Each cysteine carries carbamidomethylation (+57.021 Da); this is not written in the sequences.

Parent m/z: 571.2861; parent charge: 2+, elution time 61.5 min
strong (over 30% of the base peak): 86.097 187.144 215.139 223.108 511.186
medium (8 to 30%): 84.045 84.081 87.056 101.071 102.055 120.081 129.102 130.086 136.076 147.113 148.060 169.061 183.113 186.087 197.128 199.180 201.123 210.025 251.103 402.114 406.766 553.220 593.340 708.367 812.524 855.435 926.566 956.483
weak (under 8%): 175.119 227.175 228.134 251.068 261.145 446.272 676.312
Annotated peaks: 175.119 = y1; 446.272 = y4; 593.340 = y5; 708.367 = y6; 855.435 = y7; 956.483 = y8; 186.087 = b2; 169.061 = b2-NH3; 84.045 = imm(Q-NH3); 86.097 = imm(L/I); 101.071 = imm(Q); 120.081 = imm(F)
Top candidate: GQTFDFTLGR [confident, 99%]
Modifications: none
Formula: C51H76N14O16
Calculated monoisotopic mass: 1140.5564 Da
Error: +1.1 ppm
Matched intensity: 36%
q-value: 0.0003
From protein: peptidylprolyl isomerase (PLOB_00037798, A0ABN8PA33)
Residues: 68-77
Species: Porites lobata
Residues the ladder does not order: G1-Q2, T7-G9

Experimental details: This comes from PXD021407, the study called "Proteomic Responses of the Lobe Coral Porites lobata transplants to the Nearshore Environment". Biological source: Porites lobata. The sample: material: coral fragment; extract: host S9 post-mitochondrial protein fraction, tryptic digest. Digestion protease: trypsin. Fragment spectra were generated by HCD and measured on Q Exactive.